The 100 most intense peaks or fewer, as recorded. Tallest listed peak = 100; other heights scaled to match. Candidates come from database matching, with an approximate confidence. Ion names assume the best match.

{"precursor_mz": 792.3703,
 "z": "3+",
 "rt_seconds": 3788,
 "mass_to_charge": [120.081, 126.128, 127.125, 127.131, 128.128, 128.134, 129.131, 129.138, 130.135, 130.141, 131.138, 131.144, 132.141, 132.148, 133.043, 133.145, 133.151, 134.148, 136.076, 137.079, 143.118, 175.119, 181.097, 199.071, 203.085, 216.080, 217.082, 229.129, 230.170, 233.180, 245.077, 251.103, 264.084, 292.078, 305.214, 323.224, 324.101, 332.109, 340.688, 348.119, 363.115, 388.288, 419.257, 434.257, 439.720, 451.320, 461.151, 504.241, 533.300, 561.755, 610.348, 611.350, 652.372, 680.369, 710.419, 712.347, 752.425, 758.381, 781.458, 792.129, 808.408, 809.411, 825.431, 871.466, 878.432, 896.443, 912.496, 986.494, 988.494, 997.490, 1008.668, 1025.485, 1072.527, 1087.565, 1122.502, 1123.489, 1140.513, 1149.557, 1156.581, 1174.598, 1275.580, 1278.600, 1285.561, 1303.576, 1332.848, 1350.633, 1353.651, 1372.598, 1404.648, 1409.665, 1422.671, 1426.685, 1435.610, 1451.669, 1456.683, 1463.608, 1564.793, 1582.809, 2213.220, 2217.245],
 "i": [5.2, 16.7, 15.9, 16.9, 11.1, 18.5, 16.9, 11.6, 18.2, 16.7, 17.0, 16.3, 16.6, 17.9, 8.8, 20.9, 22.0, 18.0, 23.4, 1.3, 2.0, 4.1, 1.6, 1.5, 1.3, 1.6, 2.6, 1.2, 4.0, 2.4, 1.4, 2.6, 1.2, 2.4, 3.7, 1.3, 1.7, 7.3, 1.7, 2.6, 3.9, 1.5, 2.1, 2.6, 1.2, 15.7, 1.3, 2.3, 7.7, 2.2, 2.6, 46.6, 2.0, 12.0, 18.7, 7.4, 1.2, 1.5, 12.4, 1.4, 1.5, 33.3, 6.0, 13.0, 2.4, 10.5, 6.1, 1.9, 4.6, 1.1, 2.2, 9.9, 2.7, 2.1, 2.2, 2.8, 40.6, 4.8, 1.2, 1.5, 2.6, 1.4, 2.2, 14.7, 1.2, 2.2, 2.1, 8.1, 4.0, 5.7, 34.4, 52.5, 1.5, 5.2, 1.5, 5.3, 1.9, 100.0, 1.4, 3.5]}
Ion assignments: 451.320 y1, 611.350 y2, 710.419 y3, 781.458 y4, 912.496 y5, 1072.527 y6, 419.257 b1, 533.300 b2, 680.369 b3, 809.411 b4, 896.443 b5, 1025.485 b6, 1140.513 b7, 1303.576 b8, 1463.608 b9, 878.432 b5-18, 1122.502 b7-18, 1123.489 b7-17, 1285.561 b8-18, 652.372 a3, 997.490 a6, 1275.580 a8, 1435.610 a9, 199.071 int ES-18, 203.085 int MA, 217.082 int ES, 245.077 int ED, 264.084 int C(+57.02)M-28, 292.078 int C(+57.02)M, 324.101 int YC(+57.02), 332.109 int SED, 363.115 int C(+57.02)MA, 461.151 int ESED, 120.081 imm F, 133.043 imm C(cam), 136.076 imm Y, 305.214 whole tag, 126.128 tag reporter, 127.125 tag reporter, 127.131 tag reporter, 128.128 tag reporter, 128.134 tag reporter, 129.131 tag reporter, 129.138 tag reporter, 130.135 tag reporter, 130.141 tag reporter, 131.138 tag reporter, 131.144 tag reporter, 132.141 tag reporter, 132.148 tag reporter, 133.145 tag reporter, 133.151 tag reporter, 134.148 tag reporter, 137.079 imm Y isotope
Candidate peptides: {"(+304.21)-NNFESEDYC(+57.02)MAVC(+57.02)K(+304.21)": "99%"}
Modified residues: a TMTpro tag on the N-terminus, carbamidomethylation on C9, carbamidomethylation on C13 and a TMTpro tag on K14 | Theoretical neutral mass: 2374.0889 Da | Bond coverage: 13 of 13 | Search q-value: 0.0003 | Neutral mass: 2374.089 Da | Order taken from the database: none

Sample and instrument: The sample was sourced from Rattus norvegicus. The protein sample was treated with trypsin for digestion. The experiment used Q Exactive HF as its mass spectrometer.